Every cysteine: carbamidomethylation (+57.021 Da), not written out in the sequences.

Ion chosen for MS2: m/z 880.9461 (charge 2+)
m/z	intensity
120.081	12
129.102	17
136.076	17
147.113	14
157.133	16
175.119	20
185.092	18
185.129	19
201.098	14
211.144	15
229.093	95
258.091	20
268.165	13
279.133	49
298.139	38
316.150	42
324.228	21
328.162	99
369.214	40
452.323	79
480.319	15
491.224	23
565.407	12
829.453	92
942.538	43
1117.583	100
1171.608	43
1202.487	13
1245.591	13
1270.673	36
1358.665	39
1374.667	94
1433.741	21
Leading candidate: [Carbamyl]-GQVYVNDLPVNSGVTR
How sure: tentative, 40%
Identified fragments:
- Y immonium, 136.08
- y1, 175.12
- a2, 201.10
- int. LP, 211.14
- b2, 229.09
- b3, 328.16
- b4, 491.22
- y8, 829.45
- y9, 942.54
- y11, 1171.61
- y12, 1270.67
- y13, 1433.74

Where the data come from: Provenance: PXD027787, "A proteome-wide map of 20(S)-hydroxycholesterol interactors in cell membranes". Species: Mus musculus. The sample: strain: NIH3T3; material: cell lysate; extract: biotinylated 20(S)-hydroxycholesterol probe pulldown. Peptides were produced with trypsin as the protease. The peptide ions were fragmented by HCD.